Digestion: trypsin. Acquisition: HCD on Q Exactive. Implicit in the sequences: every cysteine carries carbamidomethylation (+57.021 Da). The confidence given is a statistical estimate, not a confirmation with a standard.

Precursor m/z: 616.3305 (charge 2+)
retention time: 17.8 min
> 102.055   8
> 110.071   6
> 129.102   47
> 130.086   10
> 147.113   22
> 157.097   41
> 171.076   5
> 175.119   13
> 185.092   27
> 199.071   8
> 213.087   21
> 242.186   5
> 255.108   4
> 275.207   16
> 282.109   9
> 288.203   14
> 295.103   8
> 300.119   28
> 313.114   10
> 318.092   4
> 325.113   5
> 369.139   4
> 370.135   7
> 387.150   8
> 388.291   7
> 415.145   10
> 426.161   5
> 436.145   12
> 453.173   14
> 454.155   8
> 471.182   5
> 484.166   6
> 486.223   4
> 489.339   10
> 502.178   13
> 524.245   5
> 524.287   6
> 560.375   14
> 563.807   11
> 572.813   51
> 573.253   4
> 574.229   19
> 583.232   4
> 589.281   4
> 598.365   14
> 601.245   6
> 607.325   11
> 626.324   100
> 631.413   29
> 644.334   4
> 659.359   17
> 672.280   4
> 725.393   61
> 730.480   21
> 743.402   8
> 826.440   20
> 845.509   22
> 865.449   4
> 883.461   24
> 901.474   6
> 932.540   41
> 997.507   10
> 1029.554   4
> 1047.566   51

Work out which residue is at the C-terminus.
Lysine, symbol K.

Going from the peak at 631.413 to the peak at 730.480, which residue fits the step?
The step is 99.067; valine (V) has residue mass 99.068 and matches it.

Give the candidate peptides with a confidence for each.
SPDSDVAATLKK, almost certain

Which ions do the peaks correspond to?
y1-H2O (129.102); y1-NH3 (130.086); y1 (147.113); a2 (157.097); b2 (185.092); internal-PD (213.087); internal-LK (242.186); y2 (275.207); b3-H2O (282.109); b3 (300.119); internal-DSD (318.092); b4-H2O (369.139); b4 (387.150); y3 (388.291); internal-PDSD (415.145); b5-H2O (484.166); y4 (489.339); b5 (502.178); y10++ (524.287); y5 (560.375); y11-H2O++ (563.807); y11++ (572.813); a6 (573.253); b6-H2O (583.232); b6 (601.245); precursor-H2O++ (607.325); y6 (631.413); b7 (672.280); y7 (730.480); y8 (845.509); y9 (932.540); y10-H2O (1029.554); y10 (1047.566)

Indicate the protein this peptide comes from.
Eukaryotic translation initiation factor 5B (EIF5B, O60841), residues 767 to 778.

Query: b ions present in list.
b2, b3, b4, b5, b6 and b7.

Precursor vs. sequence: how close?
Calc. m/z 616.3301, error +0.7 ppm.